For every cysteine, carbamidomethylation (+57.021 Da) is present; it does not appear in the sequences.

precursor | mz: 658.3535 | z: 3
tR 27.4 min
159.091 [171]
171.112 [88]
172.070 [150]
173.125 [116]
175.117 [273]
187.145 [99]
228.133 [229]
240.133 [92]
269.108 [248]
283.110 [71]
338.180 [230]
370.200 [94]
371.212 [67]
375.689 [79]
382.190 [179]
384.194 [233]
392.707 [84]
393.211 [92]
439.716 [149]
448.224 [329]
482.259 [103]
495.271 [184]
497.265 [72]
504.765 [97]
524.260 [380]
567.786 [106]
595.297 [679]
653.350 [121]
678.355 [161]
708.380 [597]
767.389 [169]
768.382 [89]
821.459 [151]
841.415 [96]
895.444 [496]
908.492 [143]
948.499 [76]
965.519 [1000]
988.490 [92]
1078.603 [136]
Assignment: MHLLTGNQIGSLLAWYR
P(correct): 99%
Chemical formula: C90H141N25O23S
Calculated monoisotopic mass: 1972.0353 Da
Mass error: +1.7 ppm
Cleavages seen: 14 of 16
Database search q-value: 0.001
Source protein: Phosphoglucomutase/phosphomannomutase alpha/beta/alpha domain I (Amuc_0155, B2ULV5)
Residues the ladder does not order: M1-H2, T5-G6
Annotated peaks: 159.091 = immonium W; 171.112 = int(IG); 172.070 = int(GN); 175.117 = y1; 269.108 = b2; 338.180 = y2; 375.689 = b7-NH3++; 382.190 = b3; 384.194 = b7++; 439.716 = b8-NH3++; 448.224 = b8++; 495.271 = b4; 504.765 = b9++; 524.260 = y3; 567.786 = b11-H2O++; 595.297 = y4; 653.350 = b6; 708.380 = y5; 767.389 = b7; 821.459 = y6; 895.444 = b8; 908.492 = y7; 948.499 = y8-NH3; 965.519 = y8; 1078.603 = y9

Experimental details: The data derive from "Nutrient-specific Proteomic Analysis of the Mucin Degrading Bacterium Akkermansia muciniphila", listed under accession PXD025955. Sample from Akkermansia muciniphila ATCC BAA-835. Recorded for this sample: strain: ATCC BAA-835; material: whole cells. Digest: trypsin.